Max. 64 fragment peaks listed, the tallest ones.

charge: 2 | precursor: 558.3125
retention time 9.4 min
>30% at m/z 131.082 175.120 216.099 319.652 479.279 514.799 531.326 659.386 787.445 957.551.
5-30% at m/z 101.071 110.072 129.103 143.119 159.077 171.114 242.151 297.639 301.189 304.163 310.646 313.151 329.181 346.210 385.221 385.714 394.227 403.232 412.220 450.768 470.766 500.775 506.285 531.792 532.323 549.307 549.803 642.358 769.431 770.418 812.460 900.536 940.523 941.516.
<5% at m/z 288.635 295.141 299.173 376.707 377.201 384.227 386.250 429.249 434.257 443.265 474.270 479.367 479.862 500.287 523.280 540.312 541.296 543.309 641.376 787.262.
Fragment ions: Q immonium at 101.07, a2 at 131.08, internal GL-CO at 143.12, b2 at 159.08, internal GL at 171.11, y1 at 175.12, b3 at 216.10, internal LQ at 242.15, internal GLQ at 299.17, a4 at 301.19, y2 at 304.16, b4 at 329.18, y3-H2O at 385.22, y6-NH3(2+) at 385.71, y6(2+) at 394.23, y3 at 403.23, y7(2+) at 450.77, y8-NH3(2+) at 470.77, y8(2+) at 479.28, y9-NH3(2+) at 506.29, y9(2+) at 514.80, y4 at 531.33, p-H2O(2+) at 549.31, p-NH3(2+) at 549.80, y5-H2O at 641.38, y5-NH3 at 642.36, y5 at 659.39, y6-H2O at 769.43, y6-NH3 at 770.42, y6 at 787.45, b8 at 812.46, y7 at 900.54, y8-NH3 at 940.52, b9 at 941.52, y8 at 957.55
Rank 1: SAGLQQKVER
Est. probability: 0.99
Mods: none; Elemental formula: C46H82N16O16; Precursor error: +0.9 ppm; Share of listed intensity explained: 81%; Bond coverage: 9 of 9; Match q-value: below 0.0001; Observed mass: 1114.610 Da; Order not fixed by the main ion series: none

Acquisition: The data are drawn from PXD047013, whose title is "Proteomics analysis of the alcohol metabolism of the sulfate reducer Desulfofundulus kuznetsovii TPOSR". Species: Desulfofundulus sp. TPOSR. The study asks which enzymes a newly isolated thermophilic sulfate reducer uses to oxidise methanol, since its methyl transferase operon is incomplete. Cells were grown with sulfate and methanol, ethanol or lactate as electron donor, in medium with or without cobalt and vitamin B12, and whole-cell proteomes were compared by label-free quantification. The sample: strain: TPOSR (DSM 110707); genome: GCF_011393055.1; material: cells; treatment: lactate (20 mM) as electron donor; time: mid-exponential phase. The digest was prepared with trypsin. How were the spectra acquired? On Orbitrap Exploris 480, using HCD.